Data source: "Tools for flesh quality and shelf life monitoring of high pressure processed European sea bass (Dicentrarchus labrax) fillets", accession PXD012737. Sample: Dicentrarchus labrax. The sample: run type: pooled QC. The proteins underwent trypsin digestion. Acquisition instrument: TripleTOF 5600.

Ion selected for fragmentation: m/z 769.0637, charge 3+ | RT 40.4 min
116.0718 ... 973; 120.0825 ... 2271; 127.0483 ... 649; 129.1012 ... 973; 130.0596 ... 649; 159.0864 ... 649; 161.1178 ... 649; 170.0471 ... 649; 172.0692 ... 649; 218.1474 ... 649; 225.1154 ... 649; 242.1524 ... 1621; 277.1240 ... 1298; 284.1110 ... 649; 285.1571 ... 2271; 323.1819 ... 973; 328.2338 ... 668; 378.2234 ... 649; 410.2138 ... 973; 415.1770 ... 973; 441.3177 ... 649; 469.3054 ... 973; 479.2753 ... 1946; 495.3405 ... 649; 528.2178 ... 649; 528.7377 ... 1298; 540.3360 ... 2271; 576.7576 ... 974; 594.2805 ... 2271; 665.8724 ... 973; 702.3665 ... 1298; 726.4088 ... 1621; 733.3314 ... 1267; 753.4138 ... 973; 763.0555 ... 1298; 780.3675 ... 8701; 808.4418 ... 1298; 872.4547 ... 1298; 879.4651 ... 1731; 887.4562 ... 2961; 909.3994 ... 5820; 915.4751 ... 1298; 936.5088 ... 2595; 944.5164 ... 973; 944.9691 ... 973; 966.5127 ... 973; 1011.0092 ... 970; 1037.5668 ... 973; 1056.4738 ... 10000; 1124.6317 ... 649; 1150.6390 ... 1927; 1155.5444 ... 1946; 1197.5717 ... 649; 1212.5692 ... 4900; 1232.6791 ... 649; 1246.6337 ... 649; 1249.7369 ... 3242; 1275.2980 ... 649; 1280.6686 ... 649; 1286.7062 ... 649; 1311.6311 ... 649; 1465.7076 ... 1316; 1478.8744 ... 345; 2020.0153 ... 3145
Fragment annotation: {"218.1474": "y2+", "594.2805": "y5+", "780.3675": "y6+", "909.3994": "y7+", "1056.4738": "y8+", "528.7377": "y8++", "1155.5444": "y9+", "1212.5692": "y10+", "1311.6311": "y11+", "1465.7076": "y13+", "1150.6390": "b11+", "129.1012": "y1-H2O+", "1232.6791": "b12-NH3+", "763.0555": "precursor-H2O+++", "172.0692": "int(NG)", "120.0825": "imm F"}
Sequence: AKQIVWNGPVGVFEWDNFAK
Certainty: 90%
Close rivals: n/a
Modified residues: none | Theoretical neutral mass: 2304.1691 Da | Precursor mass error: +0.1 ppm | Bond coverage: 9 of 19 | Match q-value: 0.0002 | Protein match: Phosphoglycerate kinase (pgk1, A0A8C4IFY6) | Protein positions: 332-351 | Organism: Dicentrarchus labrax | Observed mass: 2304.169 Da